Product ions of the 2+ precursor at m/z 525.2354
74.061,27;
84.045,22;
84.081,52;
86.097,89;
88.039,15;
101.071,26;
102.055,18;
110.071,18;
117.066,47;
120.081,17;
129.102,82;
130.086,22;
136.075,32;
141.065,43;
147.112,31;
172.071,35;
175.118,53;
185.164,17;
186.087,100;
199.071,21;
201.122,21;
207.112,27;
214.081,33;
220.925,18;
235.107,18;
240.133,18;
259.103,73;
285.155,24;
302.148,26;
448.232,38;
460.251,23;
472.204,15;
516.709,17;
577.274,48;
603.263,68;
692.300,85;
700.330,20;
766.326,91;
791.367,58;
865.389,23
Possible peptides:
  [+57.0215]-SNVDEAMAR - 0.60
Precursor neutral mass: 1048.456 Da
Annotation: 84.045 is imm. E-H2O, 88.039 is imm. D, 102.055 is imm. E, 117.066 is a1, 175.118 is y1, 259.103 is b2, 448.232 is y4, 577.274 is y5, 692.300 is y6, 791.367 is y7

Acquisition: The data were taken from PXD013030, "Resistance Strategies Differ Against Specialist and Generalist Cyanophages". The protease used was trypsin. MS instrument: Q Exactive | fragmentation: HCD.